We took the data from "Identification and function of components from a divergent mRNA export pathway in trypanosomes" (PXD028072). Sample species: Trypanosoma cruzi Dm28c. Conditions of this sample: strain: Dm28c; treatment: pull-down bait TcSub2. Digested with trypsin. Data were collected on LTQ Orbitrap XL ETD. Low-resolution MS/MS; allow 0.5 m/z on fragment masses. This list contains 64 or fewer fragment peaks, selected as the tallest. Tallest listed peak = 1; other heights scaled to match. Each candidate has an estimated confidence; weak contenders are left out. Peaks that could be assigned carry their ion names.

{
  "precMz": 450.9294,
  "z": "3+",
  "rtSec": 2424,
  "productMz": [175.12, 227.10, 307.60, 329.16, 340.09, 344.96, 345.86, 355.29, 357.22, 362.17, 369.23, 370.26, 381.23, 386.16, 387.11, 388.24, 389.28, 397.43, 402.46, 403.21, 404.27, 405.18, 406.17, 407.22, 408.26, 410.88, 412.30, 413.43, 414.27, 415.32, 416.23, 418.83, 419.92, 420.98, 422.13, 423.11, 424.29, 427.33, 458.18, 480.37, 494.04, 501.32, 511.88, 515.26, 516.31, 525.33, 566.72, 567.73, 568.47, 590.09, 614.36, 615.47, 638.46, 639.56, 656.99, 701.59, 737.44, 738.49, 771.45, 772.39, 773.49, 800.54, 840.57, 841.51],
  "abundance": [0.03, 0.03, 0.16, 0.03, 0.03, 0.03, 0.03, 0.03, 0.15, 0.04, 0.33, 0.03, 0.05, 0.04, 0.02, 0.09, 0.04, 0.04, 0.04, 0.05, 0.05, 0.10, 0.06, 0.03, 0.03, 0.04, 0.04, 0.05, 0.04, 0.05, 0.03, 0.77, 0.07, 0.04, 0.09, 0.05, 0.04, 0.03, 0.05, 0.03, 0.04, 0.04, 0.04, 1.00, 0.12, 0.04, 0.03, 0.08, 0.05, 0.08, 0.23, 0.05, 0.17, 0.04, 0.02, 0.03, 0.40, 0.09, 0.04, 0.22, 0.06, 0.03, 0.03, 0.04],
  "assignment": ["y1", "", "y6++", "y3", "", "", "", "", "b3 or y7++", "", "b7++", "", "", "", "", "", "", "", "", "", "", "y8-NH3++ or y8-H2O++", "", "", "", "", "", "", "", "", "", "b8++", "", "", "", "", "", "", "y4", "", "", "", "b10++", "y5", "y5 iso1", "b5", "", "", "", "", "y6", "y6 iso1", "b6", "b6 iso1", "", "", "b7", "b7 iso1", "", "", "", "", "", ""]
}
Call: KEVPAIVVGT[+27.9949]PGR, highly likely
Formula: C60H103N17O18; Precursor error: -0.2 ppm; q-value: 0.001; Protein match: RNA helicase (TCDM_04204, V5B1V6); Residues: 159-171; Taxon: Trypanosoma cruzi; Measured neutral mass: 1349.766 Da